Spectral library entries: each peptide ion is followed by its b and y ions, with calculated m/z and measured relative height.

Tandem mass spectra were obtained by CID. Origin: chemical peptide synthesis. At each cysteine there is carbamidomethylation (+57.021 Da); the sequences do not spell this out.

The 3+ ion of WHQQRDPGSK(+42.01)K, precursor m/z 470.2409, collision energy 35
147.113 (I=1) y1+
159.113 (I=8) y2++
279.666 (I=6) y5++
317.218 (I=2) y2+
324.146 (I=60) b2+
368.686 (I=4) b5++
404.250 (I=1) y3+
415.230 (I=4) y7++
426.199 (I=100) b6++
452.204 (I=7) b3+
461.272 (I=4) y4+
479.259 (I=9) y8++
503.236 (I=1) b8++
543.289 (I=77) y9++
546.752 (I=2) b9++
558.325 (I=95) y5+
580.263 (I=1) b4+
611.818 (I=62) y10++
631.805 (I=15) b10++
673.352 (I=2) y6+
851.391 (I=2) b6+
957.511 (I=1) y8+

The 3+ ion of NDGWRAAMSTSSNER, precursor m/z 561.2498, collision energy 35
175.119 (I=6) y1+
230.077 (I=19) b2+
253.122 (I=1) y4++
287.099 (I=4) b3+
296.638 (I=4) y5++
304.162 (I=5) y2+
315.143 (I=3) b5++
347.162 (I=11) y6++
350.662 (I=4) b6++
386.180 (I=27) b7++
390.678 (I=18) y7++
418.204 (I=22) y3+
451.701 (I=57) b8++
456.198 (I=16) y8++
473.178 (I=20) b4+
491.717 (I=9) y9++
495.217 (I=30) b9++
505.237 (I=57) y4+
527.235 (I=16) y10++
545.740 (I=28) b10++
589.256 (I=34) b11++
592.269 (I=100) y5+
605.286 (I=16) y11++
629.279 (I=5) b5+
632.772 (I=8) b12++
689.794 (I=13) b13++
693.316 (I=46) y6+
698.325 (I=24) y12++
700.316 (I=5) b6+
726.836 (I=76) y13++
754.315 (I=19) b14++
771.353 (I=27) b7+
780.348 (I=54) y7+
784.350 (I=13) y14++
902.394 (I=22) b8+
911.389 (I=15) y8+
989.426 (I=6) b9+

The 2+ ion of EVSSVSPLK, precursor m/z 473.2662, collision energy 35
147.113 (I=3) y1+
229.118 (I=6) b2+
357.250 (I=17) y3+
359.211 (I=24) y7++
444.282 (I=100) y4+
502.251 (I=1) b5+
543.350 (I=19) y5+
630.382 (I=10) y6+
717.414 (I=25) y7+

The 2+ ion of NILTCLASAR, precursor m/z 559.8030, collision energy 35
175.119 (I=2) y1+
228.134 (I=25) b2+
246.156 (I=5) y2+
333.188 (I=32) y3+
341.218 (I=19) b3+
404.225 (I=12) y4+
442.266 (I=11) b4+
446.239 (I=10) y8++
502.781 (I=1) y9++
517.309 (I=5) y5+
602.297 (I=2) b5+
677.340 (I=18) y6+
715.381 (I=7) b6+
778.388 (I=50) y7+
786.418 (I=19) b7+
873.450 (I=6) b8+
891.472 (I=100) y8+
944.487 (I=2) b9+

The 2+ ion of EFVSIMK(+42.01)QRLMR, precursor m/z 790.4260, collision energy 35
277.118 (I=9) b2+
306.159 (I=8) y2+
376.187 (I=4) b3+
419.243 (I=14) y3+
437.258 (I=3) y6++
439.228 (I=1) b7++
463.219 (I=3) b4+
502.778 (I=6) y7++
559.320 (I=9) y8++
575.345 (I=5) y4+
576.303 (I=3) b5+
581.308 (I=2) b9++
602.836 (I=16) y9++
637.850 (I=1) b10++
652.370 (I=8) y10++
703.403 (I=6) y5+
707.343 (I=3) b6+
725.905 (I=100) y11++
873.509 (I=3) y6+
877.449 (I=2) b7+
1004.549 (I=6) y7+
1005.507 (I=6) b8+
1117.633 (I=4) y8+
1161.609 (I=15) b9+
1204.665 (I=5) y9+
1274.693 (I=6) b10+
1405.733 (I=47) b11+